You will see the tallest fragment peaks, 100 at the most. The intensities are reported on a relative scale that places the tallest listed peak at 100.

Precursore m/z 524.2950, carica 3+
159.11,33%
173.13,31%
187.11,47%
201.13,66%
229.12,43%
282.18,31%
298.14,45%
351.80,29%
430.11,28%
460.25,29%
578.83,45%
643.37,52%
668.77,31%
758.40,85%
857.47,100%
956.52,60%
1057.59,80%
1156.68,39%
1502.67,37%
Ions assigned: 857.47 (y7), 758.40 (y6), 1057.59 (y9), 201.13 (a2), 643.37 (y5), 187.11 (int(SV)), 578.83 (y10 2+), 298.14 (b3-H2O), 229.12 (b2), 159.11 (int(SV-CO))
First choice: LDSVVTVVDALHFR
Confidence: 0.99
Alternatives: none
PTMs: none
Chemical formula: C71H115N19O21
Precursor error: +7.4 ppm
Share of listed intensity explained: 65%
Bonds covered: 6 of 13
From protein: Cobalamin biosynthesis protein CobW (C3Y92_08125, A0A4P6HJC7)
Location: 119-132

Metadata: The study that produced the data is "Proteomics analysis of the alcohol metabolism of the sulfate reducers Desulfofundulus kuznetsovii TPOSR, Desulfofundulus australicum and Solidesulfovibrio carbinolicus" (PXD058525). Sample details: material: cells; genotype: wild type; treatment: electron donor: methanol; dose: 20 mM; medium: sulfate basal medium with cobalt and vitamin B12; time: mid-exponential phase. Proteins were proteolysed with trypsin. Measured on Orbitrap Exploris 480 (HCD).